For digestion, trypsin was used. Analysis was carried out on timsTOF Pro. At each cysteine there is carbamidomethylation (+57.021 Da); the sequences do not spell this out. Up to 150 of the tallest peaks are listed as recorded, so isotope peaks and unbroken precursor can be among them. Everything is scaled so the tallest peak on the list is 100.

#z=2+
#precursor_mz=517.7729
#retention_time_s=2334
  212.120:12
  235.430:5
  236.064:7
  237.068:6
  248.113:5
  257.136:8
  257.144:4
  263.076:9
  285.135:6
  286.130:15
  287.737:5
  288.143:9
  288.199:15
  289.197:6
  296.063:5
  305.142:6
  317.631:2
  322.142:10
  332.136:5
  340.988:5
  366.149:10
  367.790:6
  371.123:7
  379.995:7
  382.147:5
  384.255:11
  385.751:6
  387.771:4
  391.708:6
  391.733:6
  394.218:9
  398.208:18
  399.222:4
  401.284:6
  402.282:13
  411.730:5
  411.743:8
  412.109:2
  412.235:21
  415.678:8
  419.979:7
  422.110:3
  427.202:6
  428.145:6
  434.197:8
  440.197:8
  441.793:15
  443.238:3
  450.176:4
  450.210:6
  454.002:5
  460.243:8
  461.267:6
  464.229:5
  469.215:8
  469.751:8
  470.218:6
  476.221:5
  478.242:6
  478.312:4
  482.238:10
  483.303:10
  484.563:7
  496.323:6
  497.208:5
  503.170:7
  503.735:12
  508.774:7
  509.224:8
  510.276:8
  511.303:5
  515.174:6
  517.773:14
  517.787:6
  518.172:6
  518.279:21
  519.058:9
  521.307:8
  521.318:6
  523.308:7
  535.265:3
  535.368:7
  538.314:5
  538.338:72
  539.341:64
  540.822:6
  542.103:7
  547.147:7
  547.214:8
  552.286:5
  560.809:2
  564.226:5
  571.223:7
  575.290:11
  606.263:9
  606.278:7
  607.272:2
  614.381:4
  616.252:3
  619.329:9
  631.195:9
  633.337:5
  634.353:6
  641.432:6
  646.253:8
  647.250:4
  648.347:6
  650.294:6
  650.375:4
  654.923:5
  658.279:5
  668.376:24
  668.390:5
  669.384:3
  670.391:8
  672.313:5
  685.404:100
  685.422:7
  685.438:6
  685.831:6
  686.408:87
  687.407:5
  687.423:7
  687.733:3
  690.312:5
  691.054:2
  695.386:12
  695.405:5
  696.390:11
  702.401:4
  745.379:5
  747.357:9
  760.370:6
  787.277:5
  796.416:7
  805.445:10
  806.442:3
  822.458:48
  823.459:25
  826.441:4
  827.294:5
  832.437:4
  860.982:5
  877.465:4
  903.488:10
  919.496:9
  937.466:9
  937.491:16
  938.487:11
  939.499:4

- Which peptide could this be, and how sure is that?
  {"PDHFHLLR": "99%"}

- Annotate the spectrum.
  288.199 is y(2) | 317.631 is b(5)(2+) | 322.142 is a(3) | 332.136 is b(3)-H2O | 384.255 is y(3)-NH3 | 401.284 is y(3) | 411.743 is y(6)(2+) | 460.243 is y(7)-H2O(2+) | 469.215 is a(4) | 470.218 is a(4)+i | 497.208 is b(4) | 508.774 is precursor-H2O(2+) | 517.773 is precursor(2+) | 521.318 is y(4)-NH3 | 538.338 is y(4) | 616.252 is b(5)-H2O | 668.376 is y(5)-NH3 | 669.384 is y(5)-NH3+i | 685.422 is y(5) | 747.357 is b(6) | 805.445 is y(6)-NH3 | 806.442 is y(6)-NH3+i | 822.458 is y(6) | 823.459 is y(6)+i | 919.496 is y(7)-H2O | 937.491 is y(7) | 938.487 is y(7)+i